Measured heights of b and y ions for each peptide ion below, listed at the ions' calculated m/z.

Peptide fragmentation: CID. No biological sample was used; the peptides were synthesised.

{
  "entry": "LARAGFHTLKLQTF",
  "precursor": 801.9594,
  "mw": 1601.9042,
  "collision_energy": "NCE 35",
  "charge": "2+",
  "mz_array": [267.134,341.230,377.211,395.193,412.267,469.288,484.277,494.285,508.277,548.325,604.867,616.357,631.848,636.372,668.896,709.899,719.420,749.456,753.415,850.503,854.463,967.547,987.562,1095.642,1134.631,1191.652,1208.726,1262.689,1336.785,1418.790,1437.833],
  "intensity_array": [1.0,6.8,4.9,3.1,2.8,3.8,4.3,3.2,5.3,10.9,32.6,15.5,4.3,28.9,63.1,25.9,100.0,15.6,30.1,8.0,11.4,29.1,3.5,39.7,2.1,3.4,16.9,3.2,0.8,0.3,0.6],
  "ion": ["y2","b3","b7^2","y3","b4","b5","b9^2","y8^2","y4","b10^2","b11^2","b6","y11^2","y5","b12^2","y12^2","b13^2","y6","b7","y7","b8","b9","y8","b10","y9","y10","b11","y11","b12","y12","b13"]
}

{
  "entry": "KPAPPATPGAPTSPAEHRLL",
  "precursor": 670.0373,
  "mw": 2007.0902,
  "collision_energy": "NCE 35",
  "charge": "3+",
  "mz_array": [201.147,226.155,245.186,246.152,269.677,297.192,332.195,334.198,369.716,394.245,401.287,409.232,418.243,444.751,461.759,491.298,493.277,512.283,538.346,543.801,560.809,562.335,587.317,596.328,624.838,663.382,667.389,671.362,673.365,735.883,738.426,759.407,760.435,804.412,807.934,817.457,835.478,856.460,882.463,888.494,891.979,922.510,939.005,940.505,985.547,1023.558,1086.594,1120.611,1173.626,1191.648,1248.670,1341.716,1345.722,1446.770,1470.759,1517.807,1614.860],
  "intensity_array": [0.1,5.9,0.5,0.1,2.7,3.5,0.3,0.6,2.1,1.7,5.4,3.7,30.5,8.6,13.9,0.9,4.1,2.1,22.0,4.9,41.5,5.0,7.9,5.6,1.0,8.8,0.1,0.1,1.8,3.5,9.2,0.8,1.8,3.0,13.5,7.3,58.7,100.0,5.3,51.2,26.3,13.3,2.8,13.0,0.3,7.0,4.5,15.4,8.4,0.5,1.1,0.3,2.7,0.2,0.6,0.1,0.2],
  "ion": ["y3^2","b2","y2","b5^2","y4^2","b3","b7^2","y5^2","y6^2","b4","y3","b9^2","y7^2","b10^2","y8^2","b5","b11^2","y9^2","y4","b12^2","y10^2","b6","b13^2","y11^2","y12^2","b7","y5","b15^2","y13^2","b16^2","y6","y15^2","b8","b17^2","y16^2","b9","y7","y17^2","b18^2","b10","y18^2","y8","b19^2","y19^2","b11","y9","b12","y10","b13","y11","y12","b15","y13","y14","b16","y15","y16"]
}

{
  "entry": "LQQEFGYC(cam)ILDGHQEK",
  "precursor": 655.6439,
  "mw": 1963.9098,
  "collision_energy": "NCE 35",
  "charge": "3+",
  "mz_array": [202.611,242.150,271.140,276.155,299.651,357.164,370.208,404.214,413.706,470.248,499.251,541.273,550.264,598.294,631.795,646.320,660.306,703.341,713.321,733.840,781.359,798.362,826.405,845.388,862.391,866.404,909.909,926.420,939.489,1026.435,1099.520,1139.519,1252.603,1319.605,1367.630,1466.673,1561.710],
  "intensity_array": [0.1,8.4,0.4,1.2,1.3,2.3,2.6,1.0,2.9,2.8,3.1,5.8,3.3,6.2,2.3,33.0,1.2,1.5,7.2,15.6,1.9,23.5,64.6,5.4,100.0,2.1,1.6,4.1,2.3,1.1,0.8,1.3,0.2,0.2,0.3,0.1,0.1],
  "ion": ["y3^2","b2","y4^2","y2","y5^2","y6^2","b3","y3","y7^2","y8^2","b4","y4","y9^2","y5","y10^2","b5","y11^2","b6","y6","y12^2","b13^2","y13^2","y7","b14^2","y14^2","b7","b15^2","y15^2","y8","b8","y9","b9","b10","y11","b11","y12","b13"]
}

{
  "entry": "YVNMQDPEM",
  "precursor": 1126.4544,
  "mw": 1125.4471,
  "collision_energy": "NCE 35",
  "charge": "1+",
  "mz_array": [376.154,377.182,491.181,508.222,619.239,636.281,750.280,751.308,848.361,864.323,963.391,977.403],
  "intensity_array": [9.1,12.1,8.6,8.5,17.8,16.8,8.7,100.0,1.7,16.8,0.4,27.5],
  "ion": ["y3","b3","y4","b4","y5","b5","y6","b6","b7","y7","y8","b8"]
}

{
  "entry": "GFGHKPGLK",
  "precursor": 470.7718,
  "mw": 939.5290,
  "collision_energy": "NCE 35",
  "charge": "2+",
  "mz_array": [147.113,200.092,205.097,260.197,262.119,264.140,317.218,340.216,341.177,368.727,397.719,399.178,414.271,442.261,527.273,542.366,624.325,679.425,681.347,736.446,794.431],
  "intensity_array": [13.2,3.2,4.5,3.0,6.3,3.8,6.6,34.5,9.4,100.0,19.5,68.1,87.6,39.2,58.5,42.8,2.9,15.5,6.8,36.0,48.7],
  "ion": ["y1","b4^2","b2","y2","b3","b5^2","y3","y6^2","b7^2","y7^2","b8^2","b4","y4","y8^2","b5","y5","b6","y6","b7","y7","b8"]
}

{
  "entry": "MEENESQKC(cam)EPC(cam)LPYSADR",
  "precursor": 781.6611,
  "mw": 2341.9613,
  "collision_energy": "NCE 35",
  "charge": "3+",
  "mz_array": [261.090,290.146,354.669,361.183,390.133,411.211,448.215,488.706,491.227,504.176,539.753,568.721,604.274,611.278,633.218,633.242,681.769,684.290,708.331,720.250,748.337,761.784,812.366,818.326,821.415,848.309,855.882,866.852,920.404,948.384,976.404,977.425,981.446,991.900,1027.419,1041.946,1078.499,1084.932,1106.468,1136.435,1207.541,1265.477,1362.530,1367.572,1522.561,1635.645],
  "intensity_array": [3.1,1.8,8.0,1.5,3.4,1.2,4.1,0.8,0.4,2.0,82.9,1.8,0.9,4.0,42.2,42.2,6.9,3.3,100.0,1.3,15.2,13.9,3.3,45.8,14.9,5.8,25.0,1.4,6.4,2.6,3.2,14.4,6.3,1.2,2.4,23.3,49.6,3.2,3.2,3.2,1.8,31.9,0.2,0.3,0.4,2.4],
  "ion": ["b2","y2","y6^2","y3","b3","y7^2","y4","b8^2","y8^2","b4","y9^2","b9^2","y10^2","y5","b5","b10^2","b11^2","y11^2","y6","b6","y12^2","b12^2","y13^2","b13^2","y7","b7","y14^2","b14^2","y15^2","b15^2","b8","y16^2","y8","b16^2","b17^2","y17^2","y9","b18^2","y18^2","b9","y10","b10","b11","y11","b12","b13"]
}

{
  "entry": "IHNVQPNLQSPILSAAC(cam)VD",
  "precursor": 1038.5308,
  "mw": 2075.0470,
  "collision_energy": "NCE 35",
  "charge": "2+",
  "mz_array": [365.193,393.144,464.181,464.262,535.218,566.299,592.320,614.825,622.250,689.373,735.334,771.425,803.416,806.944,842.462,848.418,916.500,922.478,945.471,981.989,1032.503,1044.558,1131.591,1160.562,1228.643,1273.646,1341.727,1387.689,1454.811,1484.741,1541.844,1612.800,1612.881,1683.918,1711.868,1825.911,1843.948],
  "intensity_array": [4.7,9.8,14.6,14.6,5.9,0.5,52.1,0.3,19.9,1.6,22.9,1.6,9.0,6.1,20.7,2.8,28.4,58.3,56.8,3.2,0.1,14.3,52.1,15.9,1.1,5.7,37.2,1.9,64.0,100.0,22.0,31.4,31.4,28.4,0.9,1.9,0.3],
  "ion": ["b3","y3","y4","b4","y5","b10^2","b5","b11^2","y6","b6","y7","b14^2","b7","b15^2","b16^2","y8","b8","b17^2","y9","y18^2","y10","b9","b10","y11","b11","y12","b12","y13","b13","y14","b14","y15","b15","b16","y16","y17","b17"]
}

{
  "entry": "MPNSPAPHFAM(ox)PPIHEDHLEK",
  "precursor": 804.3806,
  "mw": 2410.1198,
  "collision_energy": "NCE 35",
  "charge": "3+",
  "mz_array": [229.101,276.155,321.166,343.143,389.239,416.692,430.175,454.217,490.226,526.298,527.228,559.285,598.265,599.263,607.812,641.325,647.789,681.330,695.318,696.315,716.848,752.857,770.368,790.382,821.387,832.377,858.912,885.908,907.427,907.438,942.957,943.422,979.445,1011.951,1020.511,1034.999,1050.483,1068.493,1092.021,1117.564,1140.547,1197.518,1214.616,1294.571,1361.652,1391.624,1432.689,1504.708,1579.757],
  "intensity_array": [0.4,4.9,1.1,6.7,6.7,3.6,25.1,5.6,5.1,47.5,12.7,5.7,26.9,33.9,71.7,15.1,4.9,16.6,4.1,7.8,25.9,11.3,12.5,24.7,7.9,6.1,5.4,6.0,100.0,100.0,9.6,66.9,12.0,12.7,9.6,87.1,15.6,42.9,51.5,13.5,24.0,30.0,44.7,0.3,5.5,1.1,5.8,0.7,2.1],
  "ion": ["b2","y2","y5^2","b3","y3","b8^2","b4","y7^2","b9^2","y4","b5","y9^2","b6","b11^2","y10^2","y5","b12^2","y11^2","b7","b13^2","y12^2","b14^2","y6","y13^2","b15^2","b8","y14^2","b16^2","y7","y15^2","y16^2","b17^2","b9","b18^2","y8","y18^2","b10","b19^2","y19^2","y9","y20^2","b11","y10","b12","y11","b13","y12","b14","y13"]
}

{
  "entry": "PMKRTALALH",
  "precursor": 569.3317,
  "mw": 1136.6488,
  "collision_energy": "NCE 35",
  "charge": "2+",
  "mz_array": [229.101,269.161,313.187,340.198,343.194,357.195,391.238,399.736,435.255,453.282,455.285,491.797,513.297,520.805,524.319,614.344,625.367,685.381,781.468,798.465,869.503,909.563,982.587,1040.603],
  "intensity_array": [0.7,6.8,0.2,4.8,0.4,1.6,0.3,1.7,5.5,2.6,3.5,20.6,3.1,2.1,2.0,0.8,2.2,3.3,2.2,12.9,19.5,3.5,100.0,0.6],
  "ion": ["b2","y2","y6^2","y3","b6^2","b3","y7^2","b7^2","b8^2","y4","y8^2","b9^2","b4","y9^2","y5","b5","y6","b6","y7","b7","b8","y8","b9","y9"]
}